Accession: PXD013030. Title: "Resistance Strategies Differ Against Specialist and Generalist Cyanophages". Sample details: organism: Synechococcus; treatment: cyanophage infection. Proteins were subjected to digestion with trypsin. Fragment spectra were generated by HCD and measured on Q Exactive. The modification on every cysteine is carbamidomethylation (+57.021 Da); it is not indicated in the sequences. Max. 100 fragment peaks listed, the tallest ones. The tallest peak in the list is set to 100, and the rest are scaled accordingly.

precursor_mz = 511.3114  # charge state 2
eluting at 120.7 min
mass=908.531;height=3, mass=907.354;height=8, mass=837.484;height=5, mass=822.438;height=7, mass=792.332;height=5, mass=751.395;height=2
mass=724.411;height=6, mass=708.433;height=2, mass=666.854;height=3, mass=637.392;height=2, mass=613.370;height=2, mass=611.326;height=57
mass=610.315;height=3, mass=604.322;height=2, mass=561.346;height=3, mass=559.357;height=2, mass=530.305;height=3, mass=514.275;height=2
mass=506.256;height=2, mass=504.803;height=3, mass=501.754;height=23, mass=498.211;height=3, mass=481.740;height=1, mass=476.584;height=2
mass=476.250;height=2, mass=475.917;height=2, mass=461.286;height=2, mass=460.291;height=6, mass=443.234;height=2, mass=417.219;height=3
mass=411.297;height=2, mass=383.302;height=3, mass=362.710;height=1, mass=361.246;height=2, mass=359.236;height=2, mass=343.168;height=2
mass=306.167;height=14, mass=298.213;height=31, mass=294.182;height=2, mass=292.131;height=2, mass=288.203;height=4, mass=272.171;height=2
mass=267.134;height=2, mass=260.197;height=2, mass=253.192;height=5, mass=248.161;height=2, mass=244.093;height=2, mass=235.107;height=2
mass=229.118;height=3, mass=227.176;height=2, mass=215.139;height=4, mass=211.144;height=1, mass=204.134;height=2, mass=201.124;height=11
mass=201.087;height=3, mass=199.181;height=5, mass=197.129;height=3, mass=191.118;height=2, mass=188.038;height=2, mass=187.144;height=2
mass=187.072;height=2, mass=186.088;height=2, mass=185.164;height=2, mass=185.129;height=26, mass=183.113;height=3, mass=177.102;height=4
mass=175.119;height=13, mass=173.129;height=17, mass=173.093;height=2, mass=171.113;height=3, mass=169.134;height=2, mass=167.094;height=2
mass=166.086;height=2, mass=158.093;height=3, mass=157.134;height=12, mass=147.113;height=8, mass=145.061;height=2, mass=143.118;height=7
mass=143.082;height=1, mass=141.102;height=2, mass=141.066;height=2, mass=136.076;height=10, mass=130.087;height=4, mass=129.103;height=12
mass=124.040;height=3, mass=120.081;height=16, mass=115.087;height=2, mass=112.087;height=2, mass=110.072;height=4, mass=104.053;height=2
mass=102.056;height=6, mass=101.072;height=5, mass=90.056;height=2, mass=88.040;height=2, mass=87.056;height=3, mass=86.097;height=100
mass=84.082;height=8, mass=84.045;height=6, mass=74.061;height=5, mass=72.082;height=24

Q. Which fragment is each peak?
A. y1 = 175.119 | y2 = 272.171 | y4 = 443.234 | y5 = 514.275 | y6 = 611.326 | y6^2 = 306.167 | y7 = 724.411 | y7^2 = 362.710 | y9 = 908.531 | b2 = 185.129 | b3 = 298.213 | b4 = 411.297 | y1-17 = 158.093 | a2 = 157.134 | a4 = 383.302 | internal-LL-28 = 199.181 | internal-LP = 211.144 | internal-LL = 227.176 | imm(L/I) = 86.097 | imm(N) = 87.056 | imm(R-17) = 112.087

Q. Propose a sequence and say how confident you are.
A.
1. LALLPAGNPR | 99%

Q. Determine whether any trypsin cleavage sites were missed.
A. No.

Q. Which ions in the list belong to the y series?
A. y1, y2, y4, y5, y6, y7 and y9.

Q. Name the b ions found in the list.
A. b2, b3 and b4.